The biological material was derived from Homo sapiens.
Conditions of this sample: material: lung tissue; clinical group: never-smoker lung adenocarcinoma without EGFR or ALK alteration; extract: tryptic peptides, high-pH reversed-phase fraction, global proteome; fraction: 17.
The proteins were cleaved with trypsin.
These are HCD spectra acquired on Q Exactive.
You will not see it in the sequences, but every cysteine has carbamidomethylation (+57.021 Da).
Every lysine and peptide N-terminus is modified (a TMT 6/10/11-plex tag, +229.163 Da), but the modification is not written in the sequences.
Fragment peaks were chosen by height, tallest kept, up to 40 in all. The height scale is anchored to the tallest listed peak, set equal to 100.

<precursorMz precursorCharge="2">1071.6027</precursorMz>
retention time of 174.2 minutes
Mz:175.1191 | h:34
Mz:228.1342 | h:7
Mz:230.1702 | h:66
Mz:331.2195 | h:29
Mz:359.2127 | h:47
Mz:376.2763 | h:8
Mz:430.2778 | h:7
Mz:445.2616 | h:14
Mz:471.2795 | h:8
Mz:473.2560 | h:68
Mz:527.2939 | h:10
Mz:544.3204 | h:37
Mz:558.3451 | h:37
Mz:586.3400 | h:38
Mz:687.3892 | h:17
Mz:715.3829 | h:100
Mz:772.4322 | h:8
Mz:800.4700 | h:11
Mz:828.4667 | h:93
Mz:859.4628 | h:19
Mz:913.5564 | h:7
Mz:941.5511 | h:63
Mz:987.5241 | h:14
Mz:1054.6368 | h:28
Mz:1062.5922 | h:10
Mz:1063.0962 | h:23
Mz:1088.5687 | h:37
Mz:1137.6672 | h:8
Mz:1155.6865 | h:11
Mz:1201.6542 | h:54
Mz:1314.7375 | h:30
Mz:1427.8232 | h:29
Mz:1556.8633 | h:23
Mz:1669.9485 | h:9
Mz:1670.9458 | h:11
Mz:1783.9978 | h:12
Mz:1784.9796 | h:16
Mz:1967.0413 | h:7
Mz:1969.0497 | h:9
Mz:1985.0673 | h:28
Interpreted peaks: y1 at 175.1191 | y4 at 430.2778 | y5 at 544.3204 | y7 at 772.4322 | y8 at 859.4628 | y9 at 987.5241 | y10 at 1088.5687 | y11 at 1201.6542 | y12 at 1314.7375 | y13 at 1427.8232 | y14 at 1556.8633 | y15 at 1669.9485 | y16 at 1783.9978 | b1 at 359.2127 | b2 at 473.2560 | b3 at 586.3400 | b4 at 715.3829 | b5 at 828.4667 | b6 at 941.5511 | b7 at 1054.6368 | b8 at 1155.6865 | y5-17 at 527.2939 | b8-18 at 1137.6672 | a1 at 331.2195 | a2 at 445.2616 | a3 at 558.3451 | a4 at 687.3892 | a5 at 800.4700 | a6 at 913.5564 | prec-18(2+) at 1062.5922 | prec-17(2+) at 1063.0962 | internal-NL at 228.1342 | intact tag at 230.1702 | y15 isotope at 1670.9458
Possible identities:
  ENLELILTQSVENVGVR (confident, 99%)
Modifications: only the fixed ones
Molecular formula: C90[13C]4H161N24[15N]O31
Precursor mass error: +0.6 ppm
Cleavages seen: 13 of 16
Source protein: Large ribosomal subunit protein bL9m (MRPL9, Q9BYD2)
Order not fixed by the main ion series: V11-E12, V14-V16